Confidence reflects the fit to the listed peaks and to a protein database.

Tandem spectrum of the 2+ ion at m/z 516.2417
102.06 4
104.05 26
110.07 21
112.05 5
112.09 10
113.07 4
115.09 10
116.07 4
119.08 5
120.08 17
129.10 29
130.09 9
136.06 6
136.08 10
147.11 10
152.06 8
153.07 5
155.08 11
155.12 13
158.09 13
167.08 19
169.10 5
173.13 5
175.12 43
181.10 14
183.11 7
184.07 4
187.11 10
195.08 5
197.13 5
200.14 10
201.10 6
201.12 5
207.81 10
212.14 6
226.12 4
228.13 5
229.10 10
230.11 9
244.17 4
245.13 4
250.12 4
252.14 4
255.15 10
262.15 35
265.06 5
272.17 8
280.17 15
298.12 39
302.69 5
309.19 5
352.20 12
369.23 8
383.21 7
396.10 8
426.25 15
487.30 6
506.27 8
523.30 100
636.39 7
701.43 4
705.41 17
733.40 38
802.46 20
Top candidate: MPS[Phospho]IPGPPR (99%)
Intensity explained: 53%
Backbone bonds with an ion: 7 of 8
Source protein: Extracellular mutant protein 11 C-terminal domain-containing protein (NCU08826, Q7S8Y9)
Organism: Neurospora crassa
Measured neutral mass: 1030.469 Da
Residues whose order the peaks leave open: M1-P2
Peak labels:
523.30,y5
175.12,y1
298.12,b3-H3PO4
262.15,y5++
104.05,imm(M)
802.46,y8-H3PO4
705.41,y7-H3PO4
426.25,y4
158.09,y1-NH3
352.20,y3-NH3
155.08,int PG
229.10,b2
112.09,imm(R-NH3)
255.15,y2-NH3
369.23,y3
272.17,y2
506.27,y5-NH3
396.10,b3
636.39,y6
201.10,a2
265.06,int PS[Phospho]
252.14,int PGP

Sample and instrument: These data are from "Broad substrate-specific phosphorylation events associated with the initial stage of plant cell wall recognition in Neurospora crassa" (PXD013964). Biological source: Neurospora crassa. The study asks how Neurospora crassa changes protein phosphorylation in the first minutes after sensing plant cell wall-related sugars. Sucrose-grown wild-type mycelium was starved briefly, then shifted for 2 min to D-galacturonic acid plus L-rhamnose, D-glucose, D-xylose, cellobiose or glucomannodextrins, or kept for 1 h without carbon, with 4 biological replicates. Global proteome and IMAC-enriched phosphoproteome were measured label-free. Sample conditions: strain: FGSC 2489; genotype: wild type; medium: Vogel's salts, pre-grown on 2% sucrose; treatment: glucomannodextrins; dose: 2 mM; time: 2 minute; extract: IMAC phosphopeptide enrichment. Proteins were subjected to digestion with trypsin. MS instrument: Q Exactive.